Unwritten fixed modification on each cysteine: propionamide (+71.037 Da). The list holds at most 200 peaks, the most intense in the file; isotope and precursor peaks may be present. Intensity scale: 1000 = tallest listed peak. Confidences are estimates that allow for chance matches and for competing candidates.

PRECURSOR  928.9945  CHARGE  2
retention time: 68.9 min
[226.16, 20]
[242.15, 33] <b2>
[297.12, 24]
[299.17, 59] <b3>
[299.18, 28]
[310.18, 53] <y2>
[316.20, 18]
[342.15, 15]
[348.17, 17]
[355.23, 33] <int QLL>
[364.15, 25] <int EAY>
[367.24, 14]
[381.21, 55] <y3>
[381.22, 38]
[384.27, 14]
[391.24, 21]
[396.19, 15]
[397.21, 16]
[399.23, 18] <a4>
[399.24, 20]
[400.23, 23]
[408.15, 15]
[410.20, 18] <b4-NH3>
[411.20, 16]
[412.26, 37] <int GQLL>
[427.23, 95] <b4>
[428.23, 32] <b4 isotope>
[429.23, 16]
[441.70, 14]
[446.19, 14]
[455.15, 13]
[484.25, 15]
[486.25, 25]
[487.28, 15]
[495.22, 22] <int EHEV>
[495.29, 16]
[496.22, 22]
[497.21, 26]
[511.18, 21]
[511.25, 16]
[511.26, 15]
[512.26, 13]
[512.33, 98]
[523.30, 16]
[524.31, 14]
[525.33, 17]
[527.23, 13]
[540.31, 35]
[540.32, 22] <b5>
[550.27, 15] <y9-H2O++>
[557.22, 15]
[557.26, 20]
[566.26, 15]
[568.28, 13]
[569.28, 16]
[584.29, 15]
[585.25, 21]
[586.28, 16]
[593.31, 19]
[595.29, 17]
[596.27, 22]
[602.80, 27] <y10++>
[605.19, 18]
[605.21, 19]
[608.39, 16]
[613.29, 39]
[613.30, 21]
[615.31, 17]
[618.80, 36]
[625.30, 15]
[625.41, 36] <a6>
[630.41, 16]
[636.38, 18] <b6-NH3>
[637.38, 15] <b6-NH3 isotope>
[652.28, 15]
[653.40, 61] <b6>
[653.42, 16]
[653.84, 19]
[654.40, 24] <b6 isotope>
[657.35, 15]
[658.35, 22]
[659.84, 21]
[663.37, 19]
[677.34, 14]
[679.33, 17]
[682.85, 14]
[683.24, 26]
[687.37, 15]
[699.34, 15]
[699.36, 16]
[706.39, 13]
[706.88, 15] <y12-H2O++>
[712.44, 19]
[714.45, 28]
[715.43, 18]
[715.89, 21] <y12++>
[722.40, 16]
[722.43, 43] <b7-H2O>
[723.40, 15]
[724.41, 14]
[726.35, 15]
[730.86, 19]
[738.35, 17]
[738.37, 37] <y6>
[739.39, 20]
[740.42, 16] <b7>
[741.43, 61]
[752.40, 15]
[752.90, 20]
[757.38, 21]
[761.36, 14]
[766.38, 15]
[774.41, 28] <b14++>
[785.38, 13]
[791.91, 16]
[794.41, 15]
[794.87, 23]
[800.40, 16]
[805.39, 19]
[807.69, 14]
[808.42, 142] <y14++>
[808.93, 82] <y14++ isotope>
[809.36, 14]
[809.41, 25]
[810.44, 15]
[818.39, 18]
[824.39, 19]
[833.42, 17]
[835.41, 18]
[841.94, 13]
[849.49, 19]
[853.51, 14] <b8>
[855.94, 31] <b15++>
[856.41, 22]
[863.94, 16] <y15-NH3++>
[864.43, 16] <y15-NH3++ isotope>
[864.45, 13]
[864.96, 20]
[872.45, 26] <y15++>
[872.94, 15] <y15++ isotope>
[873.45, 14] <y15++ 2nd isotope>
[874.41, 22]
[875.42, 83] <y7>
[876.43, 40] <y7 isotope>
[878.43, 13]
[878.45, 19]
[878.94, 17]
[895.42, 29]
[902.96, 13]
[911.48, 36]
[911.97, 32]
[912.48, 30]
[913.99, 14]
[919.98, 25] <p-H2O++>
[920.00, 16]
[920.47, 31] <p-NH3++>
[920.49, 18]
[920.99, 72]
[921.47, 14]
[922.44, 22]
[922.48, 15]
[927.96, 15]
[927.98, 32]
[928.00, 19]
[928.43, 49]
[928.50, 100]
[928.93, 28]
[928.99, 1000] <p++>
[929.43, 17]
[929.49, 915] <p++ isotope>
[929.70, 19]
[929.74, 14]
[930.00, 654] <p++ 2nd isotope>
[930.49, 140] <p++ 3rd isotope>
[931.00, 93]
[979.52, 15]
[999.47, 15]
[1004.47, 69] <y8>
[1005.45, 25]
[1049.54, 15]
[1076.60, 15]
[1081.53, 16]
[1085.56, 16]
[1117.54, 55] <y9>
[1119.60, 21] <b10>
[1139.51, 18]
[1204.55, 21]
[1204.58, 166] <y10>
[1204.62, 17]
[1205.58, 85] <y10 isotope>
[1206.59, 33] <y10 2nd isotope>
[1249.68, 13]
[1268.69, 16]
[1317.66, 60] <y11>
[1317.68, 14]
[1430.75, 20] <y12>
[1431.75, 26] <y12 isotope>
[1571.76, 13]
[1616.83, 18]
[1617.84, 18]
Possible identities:
- LQGQLLSIEHEVEAYK 99%
Formula: C83H133N21O27
Calculated monoisotopic mass: 1855.9680 Da
Error: +3.5 ppm
Intensity explained: 60%
Backbone bonds with an ion: 13 of 15
Protein match: Dynamin-3 (DNM3, Q9UQ16)
Position in protein: 300-315
Residues whose order the peaks leave open: E11-E13

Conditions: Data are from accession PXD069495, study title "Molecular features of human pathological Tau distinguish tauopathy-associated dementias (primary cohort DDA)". The material is from Homo sapiens. The sample: material: cerebral cortex; clinical group: chronic traumatic encephalopathy; extract: sarkosyl-insoluble fraction. Digestion enzyme: trypsin. Instrument | timsTOF Pro.